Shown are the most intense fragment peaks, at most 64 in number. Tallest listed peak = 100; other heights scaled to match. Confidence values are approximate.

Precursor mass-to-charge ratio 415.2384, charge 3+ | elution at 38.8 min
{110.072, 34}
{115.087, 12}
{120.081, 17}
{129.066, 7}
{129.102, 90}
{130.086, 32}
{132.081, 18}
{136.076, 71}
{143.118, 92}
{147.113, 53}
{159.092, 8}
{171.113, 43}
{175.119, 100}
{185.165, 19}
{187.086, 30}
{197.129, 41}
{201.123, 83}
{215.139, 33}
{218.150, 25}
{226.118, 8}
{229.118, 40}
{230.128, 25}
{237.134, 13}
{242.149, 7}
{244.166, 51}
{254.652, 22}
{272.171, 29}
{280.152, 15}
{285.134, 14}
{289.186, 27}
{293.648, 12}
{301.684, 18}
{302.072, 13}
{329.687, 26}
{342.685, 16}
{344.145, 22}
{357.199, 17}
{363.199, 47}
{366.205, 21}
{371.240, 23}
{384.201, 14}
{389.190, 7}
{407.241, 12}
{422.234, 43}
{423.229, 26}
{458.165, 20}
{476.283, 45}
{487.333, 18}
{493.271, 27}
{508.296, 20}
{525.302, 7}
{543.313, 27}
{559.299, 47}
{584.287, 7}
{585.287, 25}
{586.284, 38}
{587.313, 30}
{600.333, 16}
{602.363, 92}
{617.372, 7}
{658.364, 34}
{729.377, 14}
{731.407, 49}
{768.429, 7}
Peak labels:
y1	175.12
y3	363.20
y4	476.28
y5-17	587.31
b5	543.31
y6-17^2+	342.69
b7	768.43
b5-18	525.30
Assignment: KIVDSPQITSR
Probability: 90%
PTMs: none | Mass error: +0.1 ppm | Intensity explained: 15% | Bonds covered: 4 of 10 | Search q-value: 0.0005 | Source protein: Ribonuclease J (rnj, A0A3Q8CYS2) | Location: 476-486

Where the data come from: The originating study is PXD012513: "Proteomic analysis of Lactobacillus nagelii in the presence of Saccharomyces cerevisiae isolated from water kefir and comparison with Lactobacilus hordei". Recorded for this sample: organism: Liquorilactobacillus hordei; strain: TMW 1.1822; material: whole culture cells; treatment: none (single culture); time: 10 hour; medium: water kefir medium. Proteins were proteolysed with trypsin. Instrument: Q Exactive HF (fragmentation by HCD).